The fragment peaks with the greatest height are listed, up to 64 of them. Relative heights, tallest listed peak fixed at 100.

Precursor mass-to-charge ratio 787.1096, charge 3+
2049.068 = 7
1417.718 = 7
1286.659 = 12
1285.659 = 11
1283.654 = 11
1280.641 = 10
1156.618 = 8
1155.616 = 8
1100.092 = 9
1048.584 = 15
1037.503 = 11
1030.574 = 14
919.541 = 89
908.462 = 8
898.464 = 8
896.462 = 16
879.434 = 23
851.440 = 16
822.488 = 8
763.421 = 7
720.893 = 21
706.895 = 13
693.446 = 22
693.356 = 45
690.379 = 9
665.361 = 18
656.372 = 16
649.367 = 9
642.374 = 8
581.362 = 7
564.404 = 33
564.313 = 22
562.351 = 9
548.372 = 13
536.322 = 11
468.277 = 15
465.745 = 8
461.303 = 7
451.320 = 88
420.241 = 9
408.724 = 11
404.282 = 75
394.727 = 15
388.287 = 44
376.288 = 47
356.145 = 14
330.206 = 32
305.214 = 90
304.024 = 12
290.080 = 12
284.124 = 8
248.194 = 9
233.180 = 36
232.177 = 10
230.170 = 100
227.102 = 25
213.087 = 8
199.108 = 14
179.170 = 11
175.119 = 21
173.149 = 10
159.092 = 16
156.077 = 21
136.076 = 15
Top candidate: [TMTpro]-VC[Carbamidomethyl]EWK[TMTpro]EPEELK[TMTpro]
How sure: 99%
Mods: a TMTpro tag on the N-terminus, carbamidomethylation on C2, a TMTpro tag on K5 and a TMTpro tag on K11; Monoisotopic mass: 2358.3075 Da; Matched intensity: 57%; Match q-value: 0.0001
Assignments:
| m/z | ion |
|---|---|
| 305.21 | cleaved tag |
| 919.54 | y5 |
| 451.32 | y1 |
| 404.28 | b1 |
| 376.29 | a1 |
| 693.36 | b3 |
| 564.40 | y2 |
| 227.10 | int(EP) |
| 879.43 | b4 |
| 564.31 | b2 |
| 693.45 | y3 |
| 720.89 | b6++ |
| 665.36 | a3 |
| 851.44 | a4 |
| 656.37 | b5++ |
| 159.09 | Imm-W |
| 1048.58 | y6 |
| 1030.57 | y6-H2O |
| 199.11 | int(EP-CO) |
| 356.15 | int(EPE) |
| 290.08 | int(C[Carbamidomethyl]E) |
| 536.32 | a2 |
| 562.35 | int(K[TMTpro]E) |
| 822.49 | y4 |
| 908.46 | int(C[Carbamidomethyl]EWK[TMTpro]) |
| 898.46 | b9++ |

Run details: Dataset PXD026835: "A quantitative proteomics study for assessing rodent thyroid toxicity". Taxon: Rattus norvegicus. Experimental condition: strain: Wistar (RjHan:WI), male; material: liver; fraction: 2. The protease here was trypsin. Run on Q Exactive HF, fragmented with HCD.